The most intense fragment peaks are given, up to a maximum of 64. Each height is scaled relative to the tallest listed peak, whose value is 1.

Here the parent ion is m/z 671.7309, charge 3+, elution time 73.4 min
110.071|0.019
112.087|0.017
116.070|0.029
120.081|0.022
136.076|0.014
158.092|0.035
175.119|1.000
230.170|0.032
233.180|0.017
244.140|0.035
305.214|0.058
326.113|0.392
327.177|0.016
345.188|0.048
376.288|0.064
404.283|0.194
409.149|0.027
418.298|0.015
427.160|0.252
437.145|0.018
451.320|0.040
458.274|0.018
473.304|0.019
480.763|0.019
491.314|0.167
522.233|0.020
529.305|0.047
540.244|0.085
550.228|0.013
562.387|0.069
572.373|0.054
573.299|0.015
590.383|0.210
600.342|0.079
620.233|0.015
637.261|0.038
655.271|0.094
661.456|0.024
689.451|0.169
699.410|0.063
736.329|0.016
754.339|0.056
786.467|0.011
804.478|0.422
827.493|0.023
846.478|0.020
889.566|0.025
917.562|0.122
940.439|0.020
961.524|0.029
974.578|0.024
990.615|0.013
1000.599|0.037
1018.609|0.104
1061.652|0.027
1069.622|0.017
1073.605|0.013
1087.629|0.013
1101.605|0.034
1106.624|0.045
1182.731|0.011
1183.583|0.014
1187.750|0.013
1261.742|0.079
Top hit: [+304.2071]-SHAVFNIIFTQK[+304.2071]
Confidence in the match: 0.90
Chemical formula: C82[13C]14H151N19[15N]4O23
Theoretical neutral mass: 2012.1704 Da
Explained intensity: 8%
Bonds covered: 8 of 11
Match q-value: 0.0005
Taxon: Rattus norvegicus
Order not shown by the fragments: S1-H2, F9-Q11
Fragment matches:
451.320  y1
827.493  y4
529.305  b2
600.342  b3
699.410  b4
846.478  b5
480.763  b6²⁺
1073.605  b7
110.071  imm. H
120.081  imm. F
305.214  intact tag

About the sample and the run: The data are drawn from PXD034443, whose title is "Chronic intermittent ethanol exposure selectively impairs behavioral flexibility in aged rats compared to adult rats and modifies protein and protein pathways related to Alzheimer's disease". Origin (species): Rattus norvegicus. Sample conditions: material: hippocampus; time: young adult (8 weeks old at start); tmt mix: ethanol gavage and water gavage rats; fraction: 24. Peptides were produced with trypsin as the protease. Instrument | Q Exactive HF.